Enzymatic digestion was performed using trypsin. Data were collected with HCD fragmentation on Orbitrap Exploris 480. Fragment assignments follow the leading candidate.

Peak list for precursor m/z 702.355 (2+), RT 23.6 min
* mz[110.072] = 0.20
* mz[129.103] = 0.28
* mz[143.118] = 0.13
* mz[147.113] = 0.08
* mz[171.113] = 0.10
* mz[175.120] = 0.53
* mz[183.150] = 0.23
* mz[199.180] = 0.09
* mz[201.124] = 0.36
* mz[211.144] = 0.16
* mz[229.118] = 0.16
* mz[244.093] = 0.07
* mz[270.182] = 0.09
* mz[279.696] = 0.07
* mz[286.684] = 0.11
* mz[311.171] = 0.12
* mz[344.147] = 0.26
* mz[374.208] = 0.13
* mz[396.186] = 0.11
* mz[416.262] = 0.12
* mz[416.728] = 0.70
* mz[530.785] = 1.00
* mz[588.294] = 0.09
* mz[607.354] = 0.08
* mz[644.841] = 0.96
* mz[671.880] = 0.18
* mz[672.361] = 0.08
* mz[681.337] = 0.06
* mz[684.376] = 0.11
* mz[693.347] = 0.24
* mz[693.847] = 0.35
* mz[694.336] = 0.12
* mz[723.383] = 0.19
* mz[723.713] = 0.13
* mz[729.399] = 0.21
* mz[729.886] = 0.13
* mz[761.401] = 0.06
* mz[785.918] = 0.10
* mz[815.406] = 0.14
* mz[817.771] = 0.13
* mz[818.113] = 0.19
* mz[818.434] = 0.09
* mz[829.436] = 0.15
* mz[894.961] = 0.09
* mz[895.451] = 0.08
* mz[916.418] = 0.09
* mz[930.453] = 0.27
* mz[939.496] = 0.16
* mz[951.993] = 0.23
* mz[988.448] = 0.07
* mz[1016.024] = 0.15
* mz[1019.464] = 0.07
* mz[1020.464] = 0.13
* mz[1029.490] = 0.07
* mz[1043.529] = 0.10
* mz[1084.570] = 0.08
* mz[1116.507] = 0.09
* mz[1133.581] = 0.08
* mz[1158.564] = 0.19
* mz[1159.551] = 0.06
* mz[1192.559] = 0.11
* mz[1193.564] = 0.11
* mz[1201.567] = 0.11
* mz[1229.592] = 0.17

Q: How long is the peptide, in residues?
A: Number of residues: 12.

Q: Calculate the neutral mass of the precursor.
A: Result 1402.695 Da; calc: (m/z − 1.00728) × 2.

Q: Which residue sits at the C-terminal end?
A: Arginine, written R.

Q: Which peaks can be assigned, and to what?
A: [(175.120, "y1"), (416.262, "y4"), (416.728, "y7++"), (530.785, "y9++"), (588.294, "y10++"), (644.841, "y11++"), (229.118, "b2"), (344.147, "b3"), (988.448, "b8"), (1116.507, "b10"), (1229.592, "b11"), (684.376, "y6-NH3"), (930.453, "y8-NH3"), (1043.529, "y9-NH3"), (1158.564, "y10-NH3"), (201.124, "a2"), (693.347, "parent-H2O++"), (693.847, "parent-NH3++")]

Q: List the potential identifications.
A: DLDLDMERGAIR [99%]